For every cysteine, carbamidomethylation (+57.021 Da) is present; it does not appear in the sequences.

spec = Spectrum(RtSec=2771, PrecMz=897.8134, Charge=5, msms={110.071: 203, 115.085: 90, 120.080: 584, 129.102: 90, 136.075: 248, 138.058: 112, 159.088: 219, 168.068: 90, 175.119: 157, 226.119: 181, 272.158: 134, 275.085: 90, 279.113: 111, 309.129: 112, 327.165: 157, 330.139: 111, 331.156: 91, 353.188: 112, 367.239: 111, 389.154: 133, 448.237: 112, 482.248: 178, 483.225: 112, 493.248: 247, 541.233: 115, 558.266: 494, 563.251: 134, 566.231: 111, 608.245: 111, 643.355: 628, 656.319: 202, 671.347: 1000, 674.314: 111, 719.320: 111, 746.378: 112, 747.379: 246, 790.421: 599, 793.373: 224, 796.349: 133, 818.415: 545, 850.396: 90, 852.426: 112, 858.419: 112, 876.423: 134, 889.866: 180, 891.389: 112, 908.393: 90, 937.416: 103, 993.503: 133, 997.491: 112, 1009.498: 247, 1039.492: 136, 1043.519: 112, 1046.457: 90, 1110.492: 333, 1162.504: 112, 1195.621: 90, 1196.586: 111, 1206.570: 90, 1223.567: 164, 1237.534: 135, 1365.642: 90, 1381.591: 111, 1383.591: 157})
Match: RDTANLFPQTSLTLHMWPDTEGTFNVECLTTDHYTGGMK, probability 90%
PTMs: only the fixed ones
Elemental formula: C195H294N52O64S3
Theoretical neutral mass: 4484.0512 Da
Precursor error: -4.6 ppm
Protein: Ceruloplasmin (CP, P00450)
Location: 672-710
Organism: Homo sapiens
Measured neutral mass: 4484.031 Da
Order not shown by the fragments: R1-N5, P8-Q9, T10-E27, T35-K39
Peak labels:
ion	m/z
imm(H)	110.071
imm(F)	120.080
y1-18	129.102
imm(Y)	136.075
internal-PQ	226.119
internal-PQT	327.165
y5	493.248
b5-17	541.233
b5	558.266
a6	643.355
y6	656.319
b6	671.347
a7	790.421
y7	793.373
b7	818.415
y8	908.393
b9	1043.519
y10	1110.492
y11-17	1206.570
y11	1223.567
y12	1383.591

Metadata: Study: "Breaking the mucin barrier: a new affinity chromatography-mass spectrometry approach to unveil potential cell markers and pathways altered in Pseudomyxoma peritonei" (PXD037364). Species listed for the study: Homo sapiens and Trypanosoma cruzi cruzi. The study develops an affinity chromatography protocol to deplete glycoproteins, albumin and immunoglobulins from mucinous pseudomyxoma peritonei tumours so that their proteome can be measured. Soft and hard mucin samples from low- and high-grade tumours were compared with control appendix and normal colon tissue by SWATH label-free quantification. Digestion of the proteins employed trypsin. Source instrument: TripleTOF 6600.